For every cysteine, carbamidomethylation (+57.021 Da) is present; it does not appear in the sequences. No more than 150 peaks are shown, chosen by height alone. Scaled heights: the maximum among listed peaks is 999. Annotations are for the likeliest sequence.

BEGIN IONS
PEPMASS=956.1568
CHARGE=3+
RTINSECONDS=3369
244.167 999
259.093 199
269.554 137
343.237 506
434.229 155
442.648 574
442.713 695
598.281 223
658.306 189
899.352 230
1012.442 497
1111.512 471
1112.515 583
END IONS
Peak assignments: y2 +PK 244.167, y3 +V 343.237, b7 899.352, b8 +L 1012.442, b9 +V 1111.512, EE internal 259.093, b9 iso1 1112.515
Interpretation: [Formyl]-EPRPM[Oxidation]DELVTLEEADGGSDILLVVPK - 0.30; else anything else - 0.70

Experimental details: The sample originates from Homo sapiens. The sample: strain: Flp-In T-REx HEK293; material: cell lysate; genotype: stable expression of EGFP-CALCOCO1; treatment: bait: EGFP-CALCOCO1; extract: GFP immunoprecipitate. Cleavage enzyme: trypsin. The instrument was Q Exactive, and the fragmentation method was HCD.